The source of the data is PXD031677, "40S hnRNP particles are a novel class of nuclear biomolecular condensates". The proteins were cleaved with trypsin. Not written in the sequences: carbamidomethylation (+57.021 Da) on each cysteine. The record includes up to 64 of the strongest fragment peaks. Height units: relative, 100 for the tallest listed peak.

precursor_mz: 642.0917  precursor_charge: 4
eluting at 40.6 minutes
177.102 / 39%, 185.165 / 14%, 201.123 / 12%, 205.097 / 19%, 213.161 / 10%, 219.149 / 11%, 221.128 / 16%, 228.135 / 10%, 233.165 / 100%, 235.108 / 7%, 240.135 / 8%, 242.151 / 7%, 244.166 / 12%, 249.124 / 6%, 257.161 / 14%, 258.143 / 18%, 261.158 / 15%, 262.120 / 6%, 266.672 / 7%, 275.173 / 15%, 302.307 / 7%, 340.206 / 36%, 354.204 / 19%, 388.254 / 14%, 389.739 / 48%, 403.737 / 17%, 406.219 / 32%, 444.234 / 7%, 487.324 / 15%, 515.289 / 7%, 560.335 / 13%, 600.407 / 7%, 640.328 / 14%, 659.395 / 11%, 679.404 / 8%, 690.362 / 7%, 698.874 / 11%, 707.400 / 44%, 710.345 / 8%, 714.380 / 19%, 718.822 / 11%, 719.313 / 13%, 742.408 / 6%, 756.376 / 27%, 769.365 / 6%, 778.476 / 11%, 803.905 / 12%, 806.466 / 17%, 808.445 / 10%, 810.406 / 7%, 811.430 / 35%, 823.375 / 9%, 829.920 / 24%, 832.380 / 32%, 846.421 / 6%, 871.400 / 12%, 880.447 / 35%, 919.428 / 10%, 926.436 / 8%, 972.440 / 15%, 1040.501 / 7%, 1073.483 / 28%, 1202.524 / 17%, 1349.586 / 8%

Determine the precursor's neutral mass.
2564.338 Da; that is (m/z − 1.00728) times 4.

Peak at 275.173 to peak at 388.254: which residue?
The peaks are 113.081 apart, matching leucine or isoleucine (L/I) with residue mass 113.084.

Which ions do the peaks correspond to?
275.173 is y2 +QK, 388.254 is y3 +I, 487.324 is y4 +V, 244.166 is y4^2, 600.407 is y5 +I, 698.874 is y12^2, 829.920 is y14^2 +FD, 880.447 is y15^2 +T, 560.335 is b5, 707.400 is b6 +F, 354.204 is b6^2, 806.466 is b7 +V, 403.737 is b7^2, 919.428 is b16^2, 257.161 is y2-H2O, 258.143 is y2-NH3, 679.404 is a6, 778.476 is a7

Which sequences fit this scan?
KRGFAFVTFDDHDSVDKIVIQK
Confidence: very high

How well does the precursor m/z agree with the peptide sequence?
The calculated m/z comes out at 642.0920, for an error of -0.4 ppm.

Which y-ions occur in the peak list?
y2, y3, y4, y5, y12, y14 and y15.

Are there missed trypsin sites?
Missed cleavages: 3; C-terminal to K1, R2 and K17.

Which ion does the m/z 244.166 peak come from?
The peak at m/z 244.166 belongs to y4^2, i.e. the last 4 residues (VIQK), charge 2+.